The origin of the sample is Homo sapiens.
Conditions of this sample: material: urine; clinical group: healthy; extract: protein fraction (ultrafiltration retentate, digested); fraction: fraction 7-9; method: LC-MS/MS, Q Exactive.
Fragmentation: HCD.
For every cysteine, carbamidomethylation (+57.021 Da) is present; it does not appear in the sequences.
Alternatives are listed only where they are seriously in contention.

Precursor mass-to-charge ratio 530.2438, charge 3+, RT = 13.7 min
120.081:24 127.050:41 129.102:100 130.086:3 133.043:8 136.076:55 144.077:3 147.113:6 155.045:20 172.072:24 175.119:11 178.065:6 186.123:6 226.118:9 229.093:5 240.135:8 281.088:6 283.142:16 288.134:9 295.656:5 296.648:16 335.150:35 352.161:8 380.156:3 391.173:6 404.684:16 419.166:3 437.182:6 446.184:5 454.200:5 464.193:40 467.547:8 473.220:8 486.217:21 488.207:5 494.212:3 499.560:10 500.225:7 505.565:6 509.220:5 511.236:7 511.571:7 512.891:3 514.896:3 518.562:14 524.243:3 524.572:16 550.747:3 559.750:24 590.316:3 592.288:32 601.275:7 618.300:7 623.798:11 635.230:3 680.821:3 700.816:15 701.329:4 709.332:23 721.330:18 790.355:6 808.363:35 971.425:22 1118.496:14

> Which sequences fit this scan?
* GNGNKFYSEKECR	99%

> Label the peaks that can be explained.
120.081 -> imm. F, 133.043 -> imm. C(cam), 136.076 -> imm. Y, 144.077 -> a2, 155.045 -> b2-NH3, 172.072 -> b2, 175.119 -> y1, 229.093 -> b3, 288.134 -> y4-NH3++, 296.648 -> y4++, 335.150 -> y2, 352.161 -> y5-H2O++, 404.684 -> y6++, 446.184 -> y3-H2O, 454.200 -> b5-NH3, 464.193 -> y3, 473.220 -> y11+++, 486.217 -> y7++, 511.236 -> y12+++, 511.571 -> y12+++ 13C, 524.243 -> p-H2O+++, 524.572 -> p-NH3+++, 550.747 -> y8-H2O++, 559.750 -> y8++, 592.288 -> y4, 601.275 -> b6-NH3, 618.300 -> b6, 623.798 -> y9++, 680.821 -> y10++, 700.816 -> y11-NH3++, 709.332 -> y11++, 721.330 -> y5, 790.355 -> y6-H2O, 808.363 -> y6, 971.425 -> y7, 1118.496 -> y8